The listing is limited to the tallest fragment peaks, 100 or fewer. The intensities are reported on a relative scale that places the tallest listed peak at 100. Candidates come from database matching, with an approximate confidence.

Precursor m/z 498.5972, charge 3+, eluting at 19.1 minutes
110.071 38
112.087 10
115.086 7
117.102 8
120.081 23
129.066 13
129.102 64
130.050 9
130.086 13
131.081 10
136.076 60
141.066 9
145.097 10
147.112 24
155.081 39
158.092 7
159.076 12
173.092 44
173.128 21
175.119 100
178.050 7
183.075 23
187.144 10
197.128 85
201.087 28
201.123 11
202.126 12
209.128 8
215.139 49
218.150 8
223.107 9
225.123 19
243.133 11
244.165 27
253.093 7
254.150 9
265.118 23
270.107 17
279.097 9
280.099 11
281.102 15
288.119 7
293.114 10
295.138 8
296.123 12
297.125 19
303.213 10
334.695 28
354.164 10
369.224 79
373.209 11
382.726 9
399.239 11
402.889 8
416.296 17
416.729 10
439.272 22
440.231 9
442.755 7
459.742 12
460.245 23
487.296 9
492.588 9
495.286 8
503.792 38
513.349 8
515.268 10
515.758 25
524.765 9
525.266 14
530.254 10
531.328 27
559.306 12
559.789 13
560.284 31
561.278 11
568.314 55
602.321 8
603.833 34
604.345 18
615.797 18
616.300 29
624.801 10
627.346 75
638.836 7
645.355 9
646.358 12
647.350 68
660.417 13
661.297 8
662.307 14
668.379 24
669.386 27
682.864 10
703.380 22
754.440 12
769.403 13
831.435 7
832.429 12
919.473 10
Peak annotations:
mz,ion
175.119,y1
382.726,y6++
439.272,y7++
503.792,y8++
568.314,y9++
603.833,y10++
402.889,y10+++
647.350,y11++
682.864,y12++
201.087,b2
288.119,b3
158.092,y1-NH3
559.306,y9-H2O++
638.836,y11-NH3++
183.075,b2-H2O
270.107,b3-H2O
173.092,a2
492.588,prec-H2O+++
112.087,immonium R-NH3
136.076,immonium Y
Proposed peptide: EASAEELKAAYRR (99%)
PTMs: none
Calculated monoisotopic mass: 1492.7634 Da
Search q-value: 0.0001
From protein: DnaJ homolog subfamily C member 11 (Dnajc11, A6IUF7)
Residues: 24-36
Protein's organism: Rattus norvegicus
Measured neutral mass: 1492.770 Da
Residues the ladder does not order: K8-R12

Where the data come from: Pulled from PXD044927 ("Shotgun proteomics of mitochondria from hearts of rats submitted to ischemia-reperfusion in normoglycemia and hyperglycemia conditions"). The sample was sourced from Rattus norvegicus. Conditions of this sample: material: cardiac mitochondria; treatment: ex vivo ischemia-reperfusion; medium: hyperglycemic Krebs-Henseleit buffer. Digested with trypsin. MS instrument: Q Exactive HF.